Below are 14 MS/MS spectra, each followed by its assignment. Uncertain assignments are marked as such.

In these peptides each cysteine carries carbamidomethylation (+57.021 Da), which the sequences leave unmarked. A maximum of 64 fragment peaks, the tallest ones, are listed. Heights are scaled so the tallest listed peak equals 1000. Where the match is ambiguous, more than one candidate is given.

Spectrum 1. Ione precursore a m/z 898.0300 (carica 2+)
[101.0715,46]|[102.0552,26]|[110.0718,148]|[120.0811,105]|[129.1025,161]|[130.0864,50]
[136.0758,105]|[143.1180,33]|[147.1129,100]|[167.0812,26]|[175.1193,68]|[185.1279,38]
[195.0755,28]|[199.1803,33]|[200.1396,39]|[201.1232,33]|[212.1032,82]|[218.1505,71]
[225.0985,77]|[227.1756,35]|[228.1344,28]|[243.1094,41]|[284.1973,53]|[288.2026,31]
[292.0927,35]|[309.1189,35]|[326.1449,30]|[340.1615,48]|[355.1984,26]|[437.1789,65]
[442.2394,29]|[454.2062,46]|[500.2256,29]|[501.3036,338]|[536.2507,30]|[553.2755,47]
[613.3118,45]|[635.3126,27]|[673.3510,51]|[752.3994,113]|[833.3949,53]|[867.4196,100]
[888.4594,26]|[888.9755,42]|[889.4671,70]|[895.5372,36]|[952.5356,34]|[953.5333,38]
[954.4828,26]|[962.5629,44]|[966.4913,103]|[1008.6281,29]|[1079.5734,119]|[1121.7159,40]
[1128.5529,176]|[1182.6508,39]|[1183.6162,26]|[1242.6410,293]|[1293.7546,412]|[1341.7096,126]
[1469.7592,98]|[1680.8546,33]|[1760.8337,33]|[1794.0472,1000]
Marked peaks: {"147.1129": "y(1)", "218.1505": "y(2)", "501.3036": "y(5)", "673.3510": "y(7)", "442.2394": "b(4)", "895.5372": "b(8)", "1008.6281": "b(9)", "1121.7159": "b(10)", "1293.7546": "b(12)", "129.1025": "y(1)-H2O", "130.0864": "y(1)-NH3", "200.1396": "y(2)-H2O", "201.1232": "y(2)-NH3", "1794.0472": "parent", "284.1973": "int(LIG)", "355.1984": "int(PSVA)"}
Best candidate: IRGDINILLIGDPSVAK isolated at M+1 - highly likely
Elemental formula: C80H140N22O24
Bond coverage: 7 of 16
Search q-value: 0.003
Order not fixed by the main ion series: I1-D4, I5-L8, G11-D12, P13-V15

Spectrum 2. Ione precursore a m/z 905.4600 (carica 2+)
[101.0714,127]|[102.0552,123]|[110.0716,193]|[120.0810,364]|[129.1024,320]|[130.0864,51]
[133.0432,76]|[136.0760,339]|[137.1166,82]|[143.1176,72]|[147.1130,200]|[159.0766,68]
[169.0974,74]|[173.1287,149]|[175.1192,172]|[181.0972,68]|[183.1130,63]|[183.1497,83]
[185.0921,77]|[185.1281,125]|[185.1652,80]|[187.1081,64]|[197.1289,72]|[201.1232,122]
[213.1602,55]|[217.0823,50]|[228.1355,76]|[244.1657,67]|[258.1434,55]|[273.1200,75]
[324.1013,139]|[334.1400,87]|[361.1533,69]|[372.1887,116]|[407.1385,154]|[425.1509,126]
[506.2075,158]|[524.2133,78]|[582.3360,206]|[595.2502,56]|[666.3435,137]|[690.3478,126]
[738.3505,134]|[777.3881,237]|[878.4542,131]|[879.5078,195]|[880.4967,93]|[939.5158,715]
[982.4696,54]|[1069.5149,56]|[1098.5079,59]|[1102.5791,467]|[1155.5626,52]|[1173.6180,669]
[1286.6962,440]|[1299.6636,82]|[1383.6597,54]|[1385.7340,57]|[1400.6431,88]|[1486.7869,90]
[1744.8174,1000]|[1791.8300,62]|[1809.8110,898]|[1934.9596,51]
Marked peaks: {"185.1281": "y(1)", "939.5158": "y(8)", "1102.5791": "y(9)", "1173.6180": "y(10)", "1286.6962": "y(11)", "324.1013": "b(2)", "425.1509": "b(3)", "524.2133": "b(4)", "1069.5149": "b(9)", "407.1385": "b(3)-H2O", "506.2075": "b(4)-H2O", "361.1533": "int(CTV)", "133.0432": "imm(C(cam))", "136.0760": "imm(Y)"}
Best candidate: YCTVIAYPTDLNTIR(+10) - almost certain
Elemental formula: C74[13C]6H126N16[15N]4O25S
Mass error: +2.7 ppm
Bond coverage: 8 of 14
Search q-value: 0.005
Order not fixed by the main ion series: Y1-C2, P8-T9, D10-I14

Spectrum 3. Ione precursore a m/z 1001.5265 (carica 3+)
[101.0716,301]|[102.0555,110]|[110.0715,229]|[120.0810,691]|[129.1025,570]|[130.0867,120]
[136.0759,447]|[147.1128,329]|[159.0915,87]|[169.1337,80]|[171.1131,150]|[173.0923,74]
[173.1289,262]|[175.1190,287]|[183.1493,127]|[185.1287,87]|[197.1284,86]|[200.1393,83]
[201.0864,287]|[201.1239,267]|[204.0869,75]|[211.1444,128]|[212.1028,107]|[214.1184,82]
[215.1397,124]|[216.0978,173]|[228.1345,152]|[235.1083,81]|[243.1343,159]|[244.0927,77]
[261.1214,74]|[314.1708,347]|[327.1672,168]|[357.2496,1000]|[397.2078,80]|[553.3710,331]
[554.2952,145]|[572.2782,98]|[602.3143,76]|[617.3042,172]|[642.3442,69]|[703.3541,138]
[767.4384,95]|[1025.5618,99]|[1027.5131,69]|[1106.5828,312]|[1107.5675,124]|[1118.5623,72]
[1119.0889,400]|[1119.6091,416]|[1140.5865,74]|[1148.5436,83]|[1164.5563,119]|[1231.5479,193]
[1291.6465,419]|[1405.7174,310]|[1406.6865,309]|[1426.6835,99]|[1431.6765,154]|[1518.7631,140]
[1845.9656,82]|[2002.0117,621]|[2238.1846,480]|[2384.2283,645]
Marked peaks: {"147.1128": "y(1)", "357.2496": "y(3)", "553.3710": "y(5)", "1119.6091": "y(9)", "1405.7174": "y(12)", "703.3541": "y(12)^2", "201.0864": "b(2)", "314.1708": "b(3)", "642.3442": "b(6)", "129.1025": "y(1)-H2O", "130.0867": "y(1)-NH3", "102.0555": "a(1)", "173.0923": "a(2)", "327.1672": "int(PTQ)", "554.2952": "int(PTQLN)", "101.0716": "imm(Q)", "120.0810": "imm(F)", "136.0759": "imm(Y)"}
Best candidate: EAILTNLSTVNPTQLNGDYFQQPVPLK isolated at M+2 - less likely; EAILTNLSTVNPTQLN(deam)GDYFQQPVPLK isolated at M+1 - less likely; EAILTNLSTVN(deam)PTQLNGDYFQQPVPLK isolated at M+1 - less likely

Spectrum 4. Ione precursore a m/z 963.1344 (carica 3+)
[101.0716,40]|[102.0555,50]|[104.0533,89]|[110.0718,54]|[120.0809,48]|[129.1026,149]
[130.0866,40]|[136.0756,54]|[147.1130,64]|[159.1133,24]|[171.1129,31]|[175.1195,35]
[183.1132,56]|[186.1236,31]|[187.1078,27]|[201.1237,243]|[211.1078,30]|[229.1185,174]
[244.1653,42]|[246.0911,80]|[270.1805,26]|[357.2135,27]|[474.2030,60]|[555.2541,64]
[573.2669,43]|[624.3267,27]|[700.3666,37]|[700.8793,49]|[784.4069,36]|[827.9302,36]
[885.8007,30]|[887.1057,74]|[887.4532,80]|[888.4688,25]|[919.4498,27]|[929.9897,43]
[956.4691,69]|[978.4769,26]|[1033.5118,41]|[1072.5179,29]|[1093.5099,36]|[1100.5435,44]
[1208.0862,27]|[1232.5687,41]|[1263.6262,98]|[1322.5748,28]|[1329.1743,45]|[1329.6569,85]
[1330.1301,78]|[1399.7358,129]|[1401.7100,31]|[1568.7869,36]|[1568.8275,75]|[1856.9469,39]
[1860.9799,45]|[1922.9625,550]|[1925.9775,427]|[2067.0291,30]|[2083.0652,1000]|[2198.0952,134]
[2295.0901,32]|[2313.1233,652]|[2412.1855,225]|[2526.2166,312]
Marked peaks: {"147.1130": "y(1)", "624.3267": "y(10)^2", "2083.0652": "y(17)", "2198.0952": "y(18)", "2313.1233": "y(19)", "2412.1855": "y(20)", "2526.2166": "y(21)", "1263.6262": "y(21)^2", "919.4498": "y(23)^3", "229.1185": "b(2)", "474.2030": "b(4)", "573.2669": "b(5)", "129.1026": "y(1)-H2O", "130.0866": "y(1)-NH3", "2295.0901": "y(19)-H2O", "211.1078": "b(2)-H2O", "555.2541": "b(5)-H2O", "102.0555": "a(1)", "201.1237": "a(2)", "956.4691": "parent-H2O^3", "246.0911": "int(MN)", "101.0716": "imm(Q)", "104.0533": "imm(M)"}
Best candidate: EVMNVDDPELQRPDEETIREITEK isolated at M+2 - highly likely
Elemental formula: C120H197N33O47S
Bond coverage: 9 of 23
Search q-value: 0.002
Order not fixed by the main ion series: P8-D14, E15-E23

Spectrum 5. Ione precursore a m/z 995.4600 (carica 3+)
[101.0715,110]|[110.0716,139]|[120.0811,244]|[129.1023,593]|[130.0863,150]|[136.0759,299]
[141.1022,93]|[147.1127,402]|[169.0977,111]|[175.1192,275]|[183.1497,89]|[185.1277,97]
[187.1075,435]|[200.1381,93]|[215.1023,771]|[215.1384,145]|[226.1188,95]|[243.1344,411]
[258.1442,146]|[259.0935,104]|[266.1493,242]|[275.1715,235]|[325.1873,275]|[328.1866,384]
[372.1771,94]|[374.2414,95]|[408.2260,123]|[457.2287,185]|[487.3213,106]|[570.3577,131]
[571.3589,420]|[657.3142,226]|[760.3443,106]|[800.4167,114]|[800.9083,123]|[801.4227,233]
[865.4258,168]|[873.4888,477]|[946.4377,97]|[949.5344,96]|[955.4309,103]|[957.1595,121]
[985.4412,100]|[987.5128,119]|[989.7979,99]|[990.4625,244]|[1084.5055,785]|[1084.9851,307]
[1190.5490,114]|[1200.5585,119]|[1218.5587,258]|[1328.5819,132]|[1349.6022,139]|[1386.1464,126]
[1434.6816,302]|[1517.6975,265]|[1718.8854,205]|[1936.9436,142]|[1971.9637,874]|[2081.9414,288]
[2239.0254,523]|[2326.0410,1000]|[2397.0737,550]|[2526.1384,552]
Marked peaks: {"147.1127": "y(1)", "275.1715": "y(2)", "374.2414": "y(3)", "487.3213": "y(4)", "1434.6816": "y(12)", "990.4625": "y(17)^2", "1084.5055": "y(19)^2", "2239.0254": "y(20)", "2326.0410": "y(21)", "2397.0737": "y(22)", "2526.1384": "y(23)", "215.1023": "b(2)", "328.1866": "b(3)", "457.2287": "b(4)", "657.3142": "b(6)", "129.1023": "y(1)-H2O", "130.0863": "y(1)-NH3", "258.1442": "y(2)-NH3", "946.4377": "y(16)-NH3^2", "1190.5490": "y(22)-NH3^2", "985.4412": "b(10)-H2O", "187.1075": "a(2)", "215.1384": "int(LE-CO)", "243.1344": "int(LE)", "259.0935": "int(EE)", "372.1771": "int(LEE)", "101.0715": "imm(Q)"}
Best candidate: DVLEEASASTACNSLSENNMKEDLVQK isolated at M+2 - more likely than not; DVLEEASASTACN(deam)SLSENNMKEDLVQK isolated at M+1 - less likely

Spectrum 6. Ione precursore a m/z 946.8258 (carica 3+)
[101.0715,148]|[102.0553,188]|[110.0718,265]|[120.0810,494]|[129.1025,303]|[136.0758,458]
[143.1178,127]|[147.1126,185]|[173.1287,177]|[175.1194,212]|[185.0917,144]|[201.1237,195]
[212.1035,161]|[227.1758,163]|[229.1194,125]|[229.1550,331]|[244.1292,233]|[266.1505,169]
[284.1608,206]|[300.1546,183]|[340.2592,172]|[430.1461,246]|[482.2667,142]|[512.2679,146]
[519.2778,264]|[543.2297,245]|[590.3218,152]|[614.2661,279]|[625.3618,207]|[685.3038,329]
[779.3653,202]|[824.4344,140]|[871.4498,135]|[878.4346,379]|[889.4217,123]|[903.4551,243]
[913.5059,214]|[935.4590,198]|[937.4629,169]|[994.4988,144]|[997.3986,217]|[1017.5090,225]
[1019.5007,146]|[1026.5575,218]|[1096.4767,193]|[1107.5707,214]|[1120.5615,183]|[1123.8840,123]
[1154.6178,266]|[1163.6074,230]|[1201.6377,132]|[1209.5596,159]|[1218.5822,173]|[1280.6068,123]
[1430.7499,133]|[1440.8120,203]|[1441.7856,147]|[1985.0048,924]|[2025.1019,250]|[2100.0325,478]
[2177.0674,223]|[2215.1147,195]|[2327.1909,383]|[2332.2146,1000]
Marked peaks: {"147.1126": "y(1)", "519.2778": "y(5)", "590.3218": "y(6)", "1218.5822": "y(11)", "1985.0048": "y(18)", "2100.0325": "y(19)", "1163.6074": "y(21)^2", "229.1194": "b(2)", "512.2679": "b(5)", "625.3618": "b(6)", "129.1025": "y(1)-H2O", "201.1237": "a(2)", "266.1505": "int(PSV-H2O)", "284.1608": "int(PSV)", "101.0715": "imm(Q)", "102.0553": "imm(E)"}
Best candidate: IDPSVLLDPADEKLLEEEIQAPTSSK isolated at M+1 - highly likely
Elemental formula: C124H205N29O46
Bond coverage: 9 of 25
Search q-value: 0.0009
Order not fixed by the main ion series: I1-D2, P3-V5, P9-L15, E16-Q20, P22-S25

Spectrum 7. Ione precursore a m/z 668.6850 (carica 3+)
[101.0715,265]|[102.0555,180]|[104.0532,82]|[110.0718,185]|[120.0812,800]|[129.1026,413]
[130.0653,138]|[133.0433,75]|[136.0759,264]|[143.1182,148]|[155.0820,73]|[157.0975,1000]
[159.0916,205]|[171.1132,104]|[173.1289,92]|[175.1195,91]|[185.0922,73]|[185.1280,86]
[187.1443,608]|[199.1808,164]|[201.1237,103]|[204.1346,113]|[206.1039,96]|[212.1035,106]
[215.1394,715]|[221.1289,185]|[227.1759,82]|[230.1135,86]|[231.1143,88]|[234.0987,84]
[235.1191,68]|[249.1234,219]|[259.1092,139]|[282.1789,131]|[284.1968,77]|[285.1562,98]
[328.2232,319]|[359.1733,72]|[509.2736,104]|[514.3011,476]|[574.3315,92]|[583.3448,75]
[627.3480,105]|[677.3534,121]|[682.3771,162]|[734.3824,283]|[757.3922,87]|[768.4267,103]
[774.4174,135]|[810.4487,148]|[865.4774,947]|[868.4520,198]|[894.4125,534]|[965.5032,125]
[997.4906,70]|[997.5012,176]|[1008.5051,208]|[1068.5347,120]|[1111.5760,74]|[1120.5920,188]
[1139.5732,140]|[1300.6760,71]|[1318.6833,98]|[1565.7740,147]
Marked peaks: {"185.1280": "y(1)", "284.1968": "y(2)", "768.4267": "y(7)", "865.4774": "y(8)", "682.3771": "b(6)", "868.4520": "b(7)", "997.5012": "b(8)", "1068.5347": "b(9)", "1139.5732": "b(10)", "1111.5760": "a(10)", "102.0555": "imm(E)", "159.0916": "imm(W)"}
Best candidate: R(+10)LESVSWEAAPGNLAEVR(+10) - highly likely
Elemental formula: C74[13C]12H138N18[15N]8O28
Mass error: -0.4 ppm
Bond coverage: 8 of 17
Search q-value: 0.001
Order not fixed by the main ion series: R1-S6, G12-E16

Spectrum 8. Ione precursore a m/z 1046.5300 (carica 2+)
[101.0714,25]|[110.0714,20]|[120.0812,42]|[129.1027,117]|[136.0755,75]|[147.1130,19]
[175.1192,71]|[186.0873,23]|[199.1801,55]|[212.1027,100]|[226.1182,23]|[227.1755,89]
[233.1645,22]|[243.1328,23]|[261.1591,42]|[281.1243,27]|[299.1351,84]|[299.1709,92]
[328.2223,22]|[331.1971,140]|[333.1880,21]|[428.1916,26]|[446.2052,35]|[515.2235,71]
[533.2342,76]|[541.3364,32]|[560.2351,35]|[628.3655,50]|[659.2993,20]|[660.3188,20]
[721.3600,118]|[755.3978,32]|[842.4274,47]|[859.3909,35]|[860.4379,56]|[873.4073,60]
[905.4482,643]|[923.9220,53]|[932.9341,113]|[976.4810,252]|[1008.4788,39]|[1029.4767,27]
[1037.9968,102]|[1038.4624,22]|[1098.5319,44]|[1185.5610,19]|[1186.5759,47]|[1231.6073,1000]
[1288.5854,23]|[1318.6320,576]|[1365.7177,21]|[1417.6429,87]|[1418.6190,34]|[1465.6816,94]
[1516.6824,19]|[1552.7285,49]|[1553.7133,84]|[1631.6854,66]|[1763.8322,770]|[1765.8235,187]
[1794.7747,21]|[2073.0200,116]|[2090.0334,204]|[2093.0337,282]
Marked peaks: {"175.1192": "y(1)", "333.1880": "y(3)", "721.3600": "y(6)", "905.4482": "y(8)", "976.4810": "y(9)", "1231.6073": "y(12)", "1318.6320": "y(13)", "1465.6816": "y(14)", "1552.7285": "y(15)", "1763.8322": "y(17)", "932.9341": "y(18)^2", "227.1755": "b(2)", "328.2223": "b(3)", "860.4379": "b(8)", "873.4073": "y(17)-H2O^2", "923.9220": "y(18)-H2O^2", "755.3978": "b(7)-H2O", "842.4274": "b(8)-H2O", "1098.5319": "b(11)-NH3", "199.1801": "a(2)", "212.1027": "int(PN)", "226.1182": "int(PQ)", "281.1243": "int(PNS-H2O)", "299.1351": "int(PNS)", "446.2052": "int(PNSF)", "533.2342": "int(PNSFS)", "101.0714": "imm(Q)", "120.0812": "imm(F)", "136.0755": "imm(Y)"}
Best candidate: LLTPNSFSPSAAPSPQYSAR isolated at M+1 - almost certain
Elemental formula: C93H143N25O30
Bond coverage: 11 of 19
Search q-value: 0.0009
Order not fixed by the main ion series: P4-N5, P9-A11, P13-S14, P15-Y17, S18-A19

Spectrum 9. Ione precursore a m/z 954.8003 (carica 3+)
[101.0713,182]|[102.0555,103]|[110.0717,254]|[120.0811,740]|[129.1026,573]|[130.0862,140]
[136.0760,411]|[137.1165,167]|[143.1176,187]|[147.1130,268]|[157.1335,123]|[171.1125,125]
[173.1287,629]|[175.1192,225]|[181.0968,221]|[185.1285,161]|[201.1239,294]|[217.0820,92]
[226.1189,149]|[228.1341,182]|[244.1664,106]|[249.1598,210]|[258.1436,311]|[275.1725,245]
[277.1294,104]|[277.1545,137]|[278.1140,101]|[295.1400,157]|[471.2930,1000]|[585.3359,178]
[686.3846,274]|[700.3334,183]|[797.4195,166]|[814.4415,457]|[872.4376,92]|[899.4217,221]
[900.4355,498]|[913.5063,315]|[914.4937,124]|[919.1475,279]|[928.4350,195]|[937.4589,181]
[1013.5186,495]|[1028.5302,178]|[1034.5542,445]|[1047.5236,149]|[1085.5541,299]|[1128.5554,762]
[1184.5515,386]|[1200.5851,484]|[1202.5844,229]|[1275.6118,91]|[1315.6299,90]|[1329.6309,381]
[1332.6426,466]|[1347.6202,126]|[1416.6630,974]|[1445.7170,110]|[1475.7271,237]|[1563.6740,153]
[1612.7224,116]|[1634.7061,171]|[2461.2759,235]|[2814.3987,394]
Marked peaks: {"147.1130": "y(1)", "275.1725": "y(2)", "471.2930": "y(4)", "585.3359": "y(5)", "686.3846": "y(6)", "814.4415": "y(7)", "913.5063": "y(8)", "1028.5302": "y(9)", "1085.5541": "y(10)", "1200.5851": "y(11)", "1329.6309": "y(12)", "1416.6630": "y(13)", "201.1239": "b(2)", "258.1436": "b(3)", "900.4355": "b(9)", "1013.5186": "b(10)", "1128.5554": "b(11)", "1275.6118": "b(12)", "1332.6426": "b(13)", "1445.7170": "b(14)", "129.1026": "y(1)-H2O", "130.0862": "y(1)-NH3", "797.4195": "y(7)-NH3", "1315.6299": "b(13)-NH3", "173.1287": "a(2)", "143.1176": "int(IG-CO)", "171.1125": "int(IG)", "217.0820": "int(SE)", "228.1341": "int(VQ)", "101.0713": "imm(Q)", "102.0555": "imm(E)", "120.0811": "imm(F)"}
Best candidate: SIGQKDDGVLDFGLSEN(deam)GDVQTNPVQK isolated at M+1 - highly likely
Elemental formula: C121H193N33O47
Bond coverage: 19 of 26
Order not fixed by the main ion series: S1-I2, Q4-V9, P24-V25

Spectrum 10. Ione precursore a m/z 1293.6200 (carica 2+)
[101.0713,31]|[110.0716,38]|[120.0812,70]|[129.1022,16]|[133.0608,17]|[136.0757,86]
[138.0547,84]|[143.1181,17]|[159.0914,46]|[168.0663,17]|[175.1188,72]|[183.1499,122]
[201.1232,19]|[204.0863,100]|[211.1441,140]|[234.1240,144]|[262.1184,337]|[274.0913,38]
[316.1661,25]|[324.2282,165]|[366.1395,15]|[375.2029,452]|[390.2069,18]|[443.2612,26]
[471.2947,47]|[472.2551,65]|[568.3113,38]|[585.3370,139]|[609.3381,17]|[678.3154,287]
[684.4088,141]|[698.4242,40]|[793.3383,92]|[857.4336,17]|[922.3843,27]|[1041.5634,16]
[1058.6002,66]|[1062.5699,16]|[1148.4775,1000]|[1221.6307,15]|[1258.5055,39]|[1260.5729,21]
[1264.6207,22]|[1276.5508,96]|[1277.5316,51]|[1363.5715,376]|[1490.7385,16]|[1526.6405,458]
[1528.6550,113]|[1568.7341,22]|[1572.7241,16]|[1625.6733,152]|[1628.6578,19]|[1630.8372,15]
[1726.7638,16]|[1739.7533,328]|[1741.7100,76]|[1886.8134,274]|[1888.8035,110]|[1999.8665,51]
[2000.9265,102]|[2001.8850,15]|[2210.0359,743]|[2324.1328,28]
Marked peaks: {"175.1188": "y(1)", "390.2069": "y(3)", "678.3154": "y(7)", "793.3383": "y(8)", "922.3843": "y(9)", "1148.4775": "y(11)", "1276.5508": "y(12)", "1363.5715": "y(13)", "1526.6405": "y(14)", "1739.7533": "y(16)", "1886.8134": "y(17)", "2210.0359": "y(20)", "262.1184": "b(2)", "375.2029": "b(3)", "472.2551": "b(4)", "585.3370": "b(5)", "698.4242": "b(6)", "1058.6002": "b(9)", "568.3113": "b(5)-NH3", "1041.5634": "b(9)-NH3", "234.1240": "a(2)", "183.1499": "int(LP-CO)", "211.1441": "int(LP)", "324.2282": "int(LPI)", "471.2947": "int(FLPI)", "684.4088": "int(PILFNV)", "101.0713": "imm(Q)", "120.0812": "imm(F)", "136.0757": "imm(Y)"}
Best candidate: NFLPILFNVYSQPEEDGGSSSQR isolated at M+2 - almost certain
Elemental formula: C114H170N30O39
Bond coverage: 15 of 22
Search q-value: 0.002
Order not fixed by the main ion series: N1-F2, N8-V9, P13-E14, G17-S20, S21-Q22

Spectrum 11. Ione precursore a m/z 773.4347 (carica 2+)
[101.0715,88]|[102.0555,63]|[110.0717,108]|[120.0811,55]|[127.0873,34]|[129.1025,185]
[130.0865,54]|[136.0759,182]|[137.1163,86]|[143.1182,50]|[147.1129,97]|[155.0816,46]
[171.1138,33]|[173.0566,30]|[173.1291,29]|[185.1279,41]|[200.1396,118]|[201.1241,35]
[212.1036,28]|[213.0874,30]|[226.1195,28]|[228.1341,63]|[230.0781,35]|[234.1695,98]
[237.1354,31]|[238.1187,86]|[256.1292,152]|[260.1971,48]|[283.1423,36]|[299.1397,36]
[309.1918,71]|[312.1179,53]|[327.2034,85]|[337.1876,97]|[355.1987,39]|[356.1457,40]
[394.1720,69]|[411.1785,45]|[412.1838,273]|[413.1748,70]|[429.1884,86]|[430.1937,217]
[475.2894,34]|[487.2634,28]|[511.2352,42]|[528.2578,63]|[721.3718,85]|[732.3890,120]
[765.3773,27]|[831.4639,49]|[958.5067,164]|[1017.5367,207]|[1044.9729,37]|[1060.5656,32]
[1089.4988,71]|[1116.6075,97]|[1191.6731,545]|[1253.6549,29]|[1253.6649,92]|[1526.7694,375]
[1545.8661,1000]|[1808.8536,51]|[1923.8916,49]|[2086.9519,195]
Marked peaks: {"487.2634": "y(5)", "958.5067": "y(9)", "1191.6731": "y(11)", "155.0816": "b(2)", "256.1292": "b(3)", "355.1987": "b(4)", "137.1163": "y(1)-H2O", "238.1187": "b(3)-H2O", "337.1876": "b(4)-H2O", "127.0873": "a(2)", "228.1341": "a(3)", "327.2034": "a(4)", "1545.8661": "parent", "120.0811": "imm(F)"}
Best candidate: GPTVPK(+8)PFNLSTGSK(+8) - more likely than not

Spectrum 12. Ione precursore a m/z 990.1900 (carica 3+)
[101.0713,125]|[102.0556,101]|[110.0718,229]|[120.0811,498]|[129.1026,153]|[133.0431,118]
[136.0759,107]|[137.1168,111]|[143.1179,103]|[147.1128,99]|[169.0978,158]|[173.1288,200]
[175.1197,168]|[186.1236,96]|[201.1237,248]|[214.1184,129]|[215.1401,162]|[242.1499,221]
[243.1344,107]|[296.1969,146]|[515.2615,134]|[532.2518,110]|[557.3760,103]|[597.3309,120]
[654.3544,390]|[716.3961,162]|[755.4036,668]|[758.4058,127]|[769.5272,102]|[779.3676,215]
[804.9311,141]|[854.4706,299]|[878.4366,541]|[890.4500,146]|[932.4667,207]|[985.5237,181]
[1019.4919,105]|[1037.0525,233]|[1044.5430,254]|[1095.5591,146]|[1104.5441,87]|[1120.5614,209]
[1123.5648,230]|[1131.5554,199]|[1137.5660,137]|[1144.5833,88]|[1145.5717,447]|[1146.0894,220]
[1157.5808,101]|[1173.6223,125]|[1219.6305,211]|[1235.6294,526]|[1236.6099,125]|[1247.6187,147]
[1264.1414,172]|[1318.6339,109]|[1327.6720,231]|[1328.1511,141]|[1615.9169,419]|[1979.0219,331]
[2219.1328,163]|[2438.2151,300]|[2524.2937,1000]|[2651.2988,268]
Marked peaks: {"175.1197": "y(1)", "557.3760": "y(5)", "769.5272": "y(7)", "1173.6223": "y(10)", "2219.1328": "y(19)", "2524.2937": "y(22)", "201.1237": "b(2)", "932.4667": "b(9)", "1044.5430": "y(18)-NH3^2", "296.1969": "b(3)-H2O", "173.1288": "a(2)", "101.0713": "imm(Q)", "102.0556": "imm(E)", "120.0811": "imm(F)", "133.0431": "imm(C(cam))", "136.0759": "imm(Y)"}
Best candidate: ISIQSFANARPYLTTECEDVLLVLGR isolated at M+3 - about even; ISIQSFAN(deam)ARPYLTTECEDVLLVLGR isolated at M+2 - less likely

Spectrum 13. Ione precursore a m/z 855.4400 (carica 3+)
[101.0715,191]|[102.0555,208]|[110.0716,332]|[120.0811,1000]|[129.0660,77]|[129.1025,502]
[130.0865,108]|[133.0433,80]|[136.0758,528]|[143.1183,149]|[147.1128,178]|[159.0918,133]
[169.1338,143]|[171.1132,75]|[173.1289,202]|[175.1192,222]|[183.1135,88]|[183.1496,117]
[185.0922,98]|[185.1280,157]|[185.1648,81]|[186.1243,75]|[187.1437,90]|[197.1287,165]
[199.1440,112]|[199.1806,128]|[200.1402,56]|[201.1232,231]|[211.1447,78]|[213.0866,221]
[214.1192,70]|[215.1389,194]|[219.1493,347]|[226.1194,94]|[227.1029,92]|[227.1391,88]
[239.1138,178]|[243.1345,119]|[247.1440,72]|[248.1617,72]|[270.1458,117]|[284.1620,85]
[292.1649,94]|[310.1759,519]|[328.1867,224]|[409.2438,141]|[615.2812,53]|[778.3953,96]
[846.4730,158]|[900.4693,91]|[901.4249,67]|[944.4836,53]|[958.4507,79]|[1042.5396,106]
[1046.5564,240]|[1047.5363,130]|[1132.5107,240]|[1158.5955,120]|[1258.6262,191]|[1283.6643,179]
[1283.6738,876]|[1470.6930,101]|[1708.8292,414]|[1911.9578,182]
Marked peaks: {"147.1128": "y(1)", "248.1617": "y(2)", "1046.5564": "y(9)", "1258.6262": "y(11)", "1470.6930": "y(13)", "1158.5955": "y(22)^2", "247.1440": "b(2)", "129.1025": "y(1)-H2O", "130.0865": "y(1)-NH3", "219.1493": "a(2)", "101.0715": "imm(Q)", "110.0716": "imm(H)", "120.0811": "imm(F)"}
Best candidate: VFGPTIVAHAVPDPDPMTLLQDTK isolated at M+2 - about even

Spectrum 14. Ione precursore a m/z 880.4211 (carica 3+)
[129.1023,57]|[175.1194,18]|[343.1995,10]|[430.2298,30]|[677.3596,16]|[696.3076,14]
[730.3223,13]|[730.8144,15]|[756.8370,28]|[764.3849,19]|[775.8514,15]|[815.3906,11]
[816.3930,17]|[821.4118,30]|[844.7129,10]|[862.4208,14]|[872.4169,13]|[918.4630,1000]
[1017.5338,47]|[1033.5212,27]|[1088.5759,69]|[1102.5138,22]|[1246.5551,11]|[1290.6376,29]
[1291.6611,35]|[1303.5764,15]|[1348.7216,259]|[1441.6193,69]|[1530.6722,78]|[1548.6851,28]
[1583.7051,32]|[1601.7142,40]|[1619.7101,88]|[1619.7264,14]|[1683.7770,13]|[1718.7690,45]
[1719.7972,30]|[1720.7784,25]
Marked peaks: {"175.1194": "y(1)", "677.3596": "y(7)", "764.3849": "y(8)", "821.4118": "y(9)", "918.4630": "y(10)", "1017.5338": "y(11)", "1088.5759": "y(12)", "343.1995": "b(3)", "430.2298": "b(4)", "815.3906": "b(9)", "872.4169": "b(10)", "1102.5138": "b(12)", "1246.5551": "b(14)", "1303.5764": "b(15)", "1548.6851": "b(18)", "1619.7101": "b(19)", "1718.7690": "b(20)", "730.3223": "b(17)-H2O^2", "730.8144": "b(17)-NH3^2", "1530.6722": "b(18)-H2O", "1601.7142": "b(19)-H2O", "816.3930": "b(9) M+1"}
Best candidate: KVDSPGSGSGTEGSGSSAAVPGSSGVGTTR isolated at M+3 - highly likely
Elemental formula: C104H174N34O46
Bond coverage: 14 of 29
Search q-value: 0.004
Order not fixed by the main ion series: K1-D3, P5-S9, T11-E12, G13-S14, S16-A18, S24-T29

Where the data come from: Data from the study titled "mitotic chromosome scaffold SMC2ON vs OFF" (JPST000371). Sample origin: Gallus gallus. Protein digestion was performed with trypsin. The mass spectrometer used for acquisition was LTQ Orbitrap Velos.